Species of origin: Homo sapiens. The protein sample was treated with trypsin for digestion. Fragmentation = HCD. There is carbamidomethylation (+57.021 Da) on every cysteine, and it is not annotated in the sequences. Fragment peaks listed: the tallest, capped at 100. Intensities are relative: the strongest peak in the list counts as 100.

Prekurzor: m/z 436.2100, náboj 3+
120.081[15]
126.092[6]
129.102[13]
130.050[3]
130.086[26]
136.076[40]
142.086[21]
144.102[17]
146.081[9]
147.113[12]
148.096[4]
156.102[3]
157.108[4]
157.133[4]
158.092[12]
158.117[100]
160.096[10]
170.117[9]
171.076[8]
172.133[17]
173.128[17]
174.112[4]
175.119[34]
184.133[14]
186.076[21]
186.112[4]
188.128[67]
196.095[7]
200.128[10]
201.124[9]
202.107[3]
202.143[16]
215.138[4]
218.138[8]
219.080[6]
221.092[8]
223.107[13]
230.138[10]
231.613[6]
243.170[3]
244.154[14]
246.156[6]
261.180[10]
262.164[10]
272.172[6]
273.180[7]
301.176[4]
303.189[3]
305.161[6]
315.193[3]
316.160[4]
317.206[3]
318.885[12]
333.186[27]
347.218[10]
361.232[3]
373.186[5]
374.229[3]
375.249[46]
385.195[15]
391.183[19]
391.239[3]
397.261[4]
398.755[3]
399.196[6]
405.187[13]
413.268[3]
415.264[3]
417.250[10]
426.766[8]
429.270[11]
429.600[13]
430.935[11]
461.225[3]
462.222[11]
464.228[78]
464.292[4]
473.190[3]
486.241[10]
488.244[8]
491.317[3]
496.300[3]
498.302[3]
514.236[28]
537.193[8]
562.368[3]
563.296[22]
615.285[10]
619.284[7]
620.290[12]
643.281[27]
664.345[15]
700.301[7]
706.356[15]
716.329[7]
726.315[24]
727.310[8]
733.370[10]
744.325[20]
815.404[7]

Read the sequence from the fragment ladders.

Neutral precursor mass: 1305.608 Da, from m/z 436.2100 at charge 3+.

Reading from the C-terminal end, the y series starts at water plus a proton (19.018):
y1 175.119: +156.101 = R
y2 246.156: +71.037 = A
y3 333.186: +87.030 = S
y4 464.228: +131.042 = M
y5 563.296: +99.068 = V
y6 664.345: +101.049 = T
MH+ - last y ion: 642.27 = unidentified residues

In the b series, reading runs from the N-terminus and begins at a proton (1.007):
b 385.195: +384.188 = unidentified residues
b 514.236: +129.041 = E
b 643.281: +129.045 = E
b 744.325: +101.044 = T

Sequence with mass gaps: [384.188 Da]EETVMSAR.

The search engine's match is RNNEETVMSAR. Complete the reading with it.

The gap of 384.188 is RNN, calculated 384.187.
The peptide's calculated mass is 1305.610 Da.

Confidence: firm
Assigned peaks: 175.119 (y1+ +R), 246.156 (y2+ +A), 333.186 (y3+ +S), 464.228 (y4+ +M), 563.296 (y5+ +V), 664.345 (y6+ +T), 385.195 (b3+ +RNN), 514.236 (b4+ +E), 643.281 (b5+ +E), 744.325 (b6+ +T), 157.108 (y1-H2O+), 158.092 (y1-NH3+), 316.160 (y3-NH3+), 726.315 (b6-H2O+), 486.241 (a4+), 615.285 (a5+), 716.329 (a6+)